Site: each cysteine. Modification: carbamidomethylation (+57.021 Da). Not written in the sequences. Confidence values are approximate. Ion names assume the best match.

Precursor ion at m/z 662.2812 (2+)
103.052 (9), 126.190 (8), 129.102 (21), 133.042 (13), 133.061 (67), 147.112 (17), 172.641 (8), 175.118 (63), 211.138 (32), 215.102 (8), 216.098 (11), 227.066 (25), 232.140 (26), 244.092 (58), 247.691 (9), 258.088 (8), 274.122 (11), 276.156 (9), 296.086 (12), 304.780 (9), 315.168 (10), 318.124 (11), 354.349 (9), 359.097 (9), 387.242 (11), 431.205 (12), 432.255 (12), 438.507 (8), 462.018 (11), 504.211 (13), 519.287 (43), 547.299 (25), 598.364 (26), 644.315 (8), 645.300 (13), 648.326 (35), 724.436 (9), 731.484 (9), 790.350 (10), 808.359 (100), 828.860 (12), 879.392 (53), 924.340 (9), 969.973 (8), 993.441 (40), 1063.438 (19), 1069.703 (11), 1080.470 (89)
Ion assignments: y1 = 175.118 | y2 = 232.140 | y4 = 432.255 | y5 = 519.287 | y6 = 648.326 | y7 = 808.359 | y8 = 879.392 | y9 = 993.441 | y10 = 1080.470 | b2 = 244.092 | y7-H2O = 790.350 | y10-NH3 = 1063.438 | b2-NH3 = 227.066 | a2 = 216.098 | imm C(cam) = 133.042
Match: DQSNACESSIGR, confident, 99%
Mods: only the fixed ones
Elemental formula: C49H82N18O23S
Theoretical neutral mass: 1322.5521 Da
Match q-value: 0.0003
Protein: Metalloendopeptidase (LOC116288032, A0A6P8H2I2)
Position in protein: 113-124
Neutral mass: 1322.548 Da

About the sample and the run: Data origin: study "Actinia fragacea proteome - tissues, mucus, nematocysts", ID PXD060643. Derived from Actinia fragacea. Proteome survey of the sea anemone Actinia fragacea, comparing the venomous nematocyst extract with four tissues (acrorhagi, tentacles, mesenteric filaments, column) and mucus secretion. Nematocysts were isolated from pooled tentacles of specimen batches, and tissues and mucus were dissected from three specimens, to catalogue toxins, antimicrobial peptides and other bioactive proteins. Sample details: material: nematocysts; extract: SDT buffer protein extract, trypsin digest. Proteolysis was carried out with trypsin. Analysis was carried out on Q Exactive HF.